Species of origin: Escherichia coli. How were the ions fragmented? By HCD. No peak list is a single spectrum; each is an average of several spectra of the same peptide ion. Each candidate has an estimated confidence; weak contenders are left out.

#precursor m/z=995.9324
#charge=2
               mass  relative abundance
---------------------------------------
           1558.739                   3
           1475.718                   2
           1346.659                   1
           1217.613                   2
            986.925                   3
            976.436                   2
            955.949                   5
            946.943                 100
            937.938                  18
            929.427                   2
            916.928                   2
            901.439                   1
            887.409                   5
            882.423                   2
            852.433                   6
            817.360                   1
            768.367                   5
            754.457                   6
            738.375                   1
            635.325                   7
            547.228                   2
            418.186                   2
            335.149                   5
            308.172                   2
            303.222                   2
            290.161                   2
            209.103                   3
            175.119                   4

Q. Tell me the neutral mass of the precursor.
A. The neutral mass is 1989.850 Da, from (m/z − 1.00728) × 2.

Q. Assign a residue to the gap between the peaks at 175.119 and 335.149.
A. The match is cysteine (C) with carbamidomethylation: gap 160.030, residue mass 160.031.

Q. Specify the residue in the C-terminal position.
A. R, arginine.

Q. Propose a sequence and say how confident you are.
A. {"ELDREFGELKEET[Phospho]C[Carbamidomethyl]R": "99%"}

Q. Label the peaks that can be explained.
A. 175.12 [y1], 335.15 [y2], 418.19 [y3-H3PO4], 547.23 [y4-H3PO4], 768.37 [y12-H3PO4²⁺], 817.36 [y12²⁺], 882.42 [y14-H3PO4²⁺], 946.94 [parent-H3PO4²⁺], 976.44 [b8], 986.93 [parent-H2O²⁺], 1217.61 [b10], 1346.66 [b11], 1475.72 [b12], 1558.74 [b13-H3PO4]

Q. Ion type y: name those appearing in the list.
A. y1, y2 and y12.

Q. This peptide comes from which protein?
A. UPF0304 protein YfbU (yfbU, P0A8W8), residues 46 to 60.